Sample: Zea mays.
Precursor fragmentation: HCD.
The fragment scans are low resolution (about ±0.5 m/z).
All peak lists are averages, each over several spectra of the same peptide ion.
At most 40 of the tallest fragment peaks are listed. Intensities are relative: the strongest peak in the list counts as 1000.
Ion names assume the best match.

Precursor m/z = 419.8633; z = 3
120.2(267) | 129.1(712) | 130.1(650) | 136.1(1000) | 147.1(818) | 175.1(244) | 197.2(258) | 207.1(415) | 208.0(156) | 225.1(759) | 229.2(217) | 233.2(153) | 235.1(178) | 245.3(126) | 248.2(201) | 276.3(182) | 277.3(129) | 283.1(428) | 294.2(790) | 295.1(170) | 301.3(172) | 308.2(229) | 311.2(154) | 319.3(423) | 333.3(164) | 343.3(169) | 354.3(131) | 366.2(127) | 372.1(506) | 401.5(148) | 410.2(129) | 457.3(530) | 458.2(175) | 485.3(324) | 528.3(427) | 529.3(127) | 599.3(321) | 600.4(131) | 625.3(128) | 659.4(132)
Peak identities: 147.1 y1 +K; 294.2 y2 +F; 457.3 y3 +Y; 229.2 y3^2+; 528.3 y4 +A; 659.4 y5 +M; 225.1 b2 +SH; 372.1 b3 +M[Oxidation]; 485.3 b4 +L; 599.3 b5 +N; 401.5 b7^2+ +MA; 129.1 y1-H2O; 207.1 b2-H2O; 197.2 a2; 120.2 imm(F); 136.1 imm(Y); 458.2 y3 isotope; 529.3 y4 isotope; 600.4 b5 isotope
First choice: SHM[Oxidation]LNMAYFK (98%)
Mods: oxidation on M3
Chemical formula: C56H84N14O15S2
Monoisotopic mass: 1256.5682 Da
Matched intensity: 64%
Cleavages seen: 8 of 9
Residues whose order the peaks leave open: S1-H2